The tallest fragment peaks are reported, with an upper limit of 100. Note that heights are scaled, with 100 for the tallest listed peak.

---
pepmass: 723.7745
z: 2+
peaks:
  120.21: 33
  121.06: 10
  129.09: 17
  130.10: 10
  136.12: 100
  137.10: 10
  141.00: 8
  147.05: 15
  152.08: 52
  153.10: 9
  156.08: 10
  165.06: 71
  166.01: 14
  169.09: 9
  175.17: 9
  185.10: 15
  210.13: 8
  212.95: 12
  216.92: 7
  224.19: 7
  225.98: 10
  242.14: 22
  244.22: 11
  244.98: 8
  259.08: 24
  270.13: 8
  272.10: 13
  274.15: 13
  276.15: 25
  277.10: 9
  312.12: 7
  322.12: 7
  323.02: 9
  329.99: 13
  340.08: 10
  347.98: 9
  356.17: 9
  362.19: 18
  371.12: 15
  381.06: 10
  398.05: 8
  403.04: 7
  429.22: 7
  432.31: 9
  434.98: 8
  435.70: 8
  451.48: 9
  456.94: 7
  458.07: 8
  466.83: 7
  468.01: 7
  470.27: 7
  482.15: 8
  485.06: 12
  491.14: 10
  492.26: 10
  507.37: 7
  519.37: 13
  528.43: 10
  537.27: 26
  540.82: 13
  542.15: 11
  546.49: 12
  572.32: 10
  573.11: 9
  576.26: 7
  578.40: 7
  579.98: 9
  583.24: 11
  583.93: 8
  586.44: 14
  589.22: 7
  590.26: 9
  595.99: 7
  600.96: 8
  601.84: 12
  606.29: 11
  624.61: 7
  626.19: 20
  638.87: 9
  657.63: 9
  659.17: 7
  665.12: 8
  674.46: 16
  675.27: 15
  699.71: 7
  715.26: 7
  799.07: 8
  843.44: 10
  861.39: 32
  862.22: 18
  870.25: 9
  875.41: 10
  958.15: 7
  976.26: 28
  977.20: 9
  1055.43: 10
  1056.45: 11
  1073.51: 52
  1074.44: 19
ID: FQPDGES[Phospho]DESGAK
Conf.: secure, 99%
Modifications: phosphorylation on S7; Chemical formula: C56H84N15O28P; Monoisotopic mass: 1445.5348 Da; Error: -0.2 ppm; Matched intensity: 22%; Bonds covered: 5 of 12; Source protein: Pumilio homolog 3 (Pum3, Q8BKS9); Order taken from the database: F1-Q2, P3-S7, S10-A12
Annotated peaks: 129.09 is y1-18 | 147.05 is y1 | 259.08 is b2-17 | 276.15 is b2 | 356.17 is b3-17 | 362.19 is y4 | 470.27 is b4-18 | 491.14 is y5 | 586.44 is y11^2 | 589.22 is y6-17 | 606.29 is y6 | 861.39 is y9-98 | 862.22 is y9-98+i | 976.26 is y10-98 | 977.20 is y10-98+i | 1073.51 is y11-98

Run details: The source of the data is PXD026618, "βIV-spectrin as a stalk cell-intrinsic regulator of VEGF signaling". Sample source (organism): Mus musculus. Sample conditions: material: endothelial cells; extract: phosphopeptide enrichment, TiO2. The data come from Orbitrap Fusion Lumos. Low-resolution MS/MS; allow 0.5 m/z on fragment masses.